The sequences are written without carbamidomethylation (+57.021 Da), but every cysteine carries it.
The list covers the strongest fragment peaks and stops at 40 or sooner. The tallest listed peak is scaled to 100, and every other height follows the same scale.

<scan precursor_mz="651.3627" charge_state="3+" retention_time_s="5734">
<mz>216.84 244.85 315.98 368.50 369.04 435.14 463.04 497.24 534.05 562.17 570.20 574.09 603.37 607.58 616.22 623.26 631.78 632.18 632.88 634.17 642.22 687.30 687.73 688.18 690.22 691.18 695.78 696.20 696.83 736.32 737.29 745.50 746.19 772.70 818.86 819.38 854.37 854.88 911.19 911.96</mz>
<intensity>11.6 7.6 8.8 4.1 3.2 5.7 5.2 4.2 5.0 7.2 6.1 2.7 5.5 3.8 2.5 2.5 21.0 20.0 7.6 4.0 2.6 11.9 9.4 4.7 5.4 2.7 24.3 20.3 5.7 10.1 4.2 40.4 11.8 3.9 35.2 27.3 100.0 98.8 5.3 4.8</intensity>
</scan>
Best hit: MIAFVQGGLDLAPIITHR
Confidence in the match: probable
Calculated monoisotopic mass: 1951.0713 Da; Precursor mass error: -2.6 ppm; Matched intensity: 52%; Bond coverage: 7 of 17; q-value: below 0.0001; Order taken from the database: M1-I2, G8-A12, P13-R18
Ions assigned:
244.85 b2
315.98 b3
435.14 a4
463.04 b4
562.17 b5
603.37 y11(2+)
631.78 y12(2+)
687.30 y13-NH3(2+) or y13-H2O(2+)
690.22 b6
691.18 b6 iso1
695.78 y13(2+)
736.32 y6
737.29 y6 iso1
745.50 y14(2+)
818.86 y15(2+)
854.37 y16(2+)

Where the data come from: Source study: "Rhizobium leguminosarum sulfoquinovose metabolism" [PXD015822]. Source species: Rhizobium cf. leguminosarum. The sample: material: whole cell lysate; treatment: sulfoquinovose. Protease: trypsin. Recorded with CID fragmentation (instrument: LTQ Orbitrap Elite). Low-resolution MS/MS; allow 0.5 m/z on fragment masses.